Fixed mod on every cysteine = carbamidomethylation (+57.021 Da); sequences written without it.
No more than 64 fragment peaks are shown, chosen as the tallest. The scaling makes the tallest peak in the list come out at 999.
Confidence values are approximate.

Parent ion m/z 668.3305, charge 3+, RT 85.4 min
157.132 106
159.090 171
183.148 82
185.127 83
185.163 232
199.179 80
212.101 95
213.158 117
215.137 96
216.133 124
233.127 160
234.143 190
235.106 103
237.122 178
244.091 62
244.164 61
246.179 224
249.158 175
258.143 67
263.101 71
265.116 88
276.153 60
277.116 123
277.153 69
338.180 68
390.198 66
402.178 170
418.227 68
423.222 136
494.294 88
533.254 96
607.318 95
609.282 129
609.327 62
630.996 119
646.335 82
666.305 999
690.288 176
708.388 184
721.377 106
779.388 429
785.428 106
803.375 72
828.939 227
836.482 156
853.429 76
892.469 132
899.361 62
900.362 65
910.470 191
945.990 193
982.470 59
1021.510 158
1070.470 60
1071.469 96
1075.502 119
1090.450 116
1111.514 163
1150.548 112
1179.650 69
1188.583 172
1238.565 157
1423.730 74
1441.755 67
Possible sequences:
1. VIWGPNWEELLGGEFEK: near certain
Theoretical neutral mass: 2001.9836 Da; Precursor error: -7.0 ppm; Backbone bonds with an ion: 9 of 16; Neutral mass: 2001.970 Da
Peak identities:
159.090,immonium W
185.163,a2
213.158,b2
244.091,GGE internal
258.143,y2-H2O
276.153,y2
390.198,y7++
423.222,y3
609.282,y5
666.305,y6
779.388,y7
853.429,b7
892.469,y8
982.470,b8
1021.510,y9
1111.514,b9
1150.548,y10

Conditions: The enzyme used for digestion was trypsin. The peptide ions were fragmented by HCD; the mass spectrometer was Orbitrap Fusion Lumos.